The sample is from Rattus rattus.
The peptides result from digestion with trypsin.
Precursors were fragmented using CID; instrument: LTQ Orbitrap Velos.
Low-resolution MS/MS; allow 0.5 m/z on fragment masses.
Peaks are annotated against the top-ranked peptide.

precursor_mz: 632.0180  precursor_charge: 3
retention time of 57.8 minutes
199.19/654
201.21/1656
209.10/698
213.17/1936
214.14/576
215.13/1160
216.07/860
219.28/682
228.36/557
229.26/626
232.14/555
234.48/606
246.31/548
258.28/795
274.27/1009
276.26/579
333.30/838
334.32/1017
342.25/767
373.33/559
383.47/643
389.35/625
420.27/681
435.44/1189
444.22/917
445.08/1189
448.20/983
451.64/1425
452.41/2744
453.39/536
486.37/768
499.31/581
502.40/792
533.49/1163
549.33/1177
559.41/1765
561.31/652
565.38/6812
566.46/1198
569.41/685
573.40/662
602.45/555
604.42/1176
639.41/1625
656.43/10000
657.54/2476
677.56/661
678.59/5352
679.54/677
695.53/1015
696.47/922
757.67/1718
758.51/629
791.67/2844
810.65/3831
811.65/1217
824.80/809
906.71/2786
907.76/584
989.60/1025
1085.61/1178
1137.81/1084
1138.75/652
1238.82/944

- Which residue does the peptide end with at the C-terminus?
  That is arginine (R).

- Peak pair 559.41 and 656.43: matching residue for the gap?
  The match is proline (P): gap 97.02, residue mass 97.05.

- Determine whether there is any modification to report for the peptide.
  Yes, it has an iTRAQ 8-plex tag on the N-terminus and carbamidomethylation on C6.

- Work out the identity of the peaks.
  y6 at 656.43; b2 at 565.38; b3 at 678.59; b12^2 or y8-18 at 810.65; b4 at 791.67; b5 at 906.71; b1 at 452.41; y6 iso1 at 657.54; y5 at 559.41; y7 at 757.67; y6-17 at 639.41; b2 iso1 at 566.46; y10-18 at 1085.61; b7 at 1137.81; y2 at 274.27; b8 at 1238.82; b7^2 at 569.41; b3 iso1 at 679.54; b7 iso1 at 1138.75; y7 iso1 at 758.51; b5 iso1 at 907.76; y3 at 373.33; b1 iso1 at 453.39

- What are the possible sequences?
  [iTRAQ8plex]-FILLDC[Carbamidomethyl]ATPDAVVR
Est. probability: 99%

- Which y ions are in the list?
  y2, y3, y5, y6 and y7.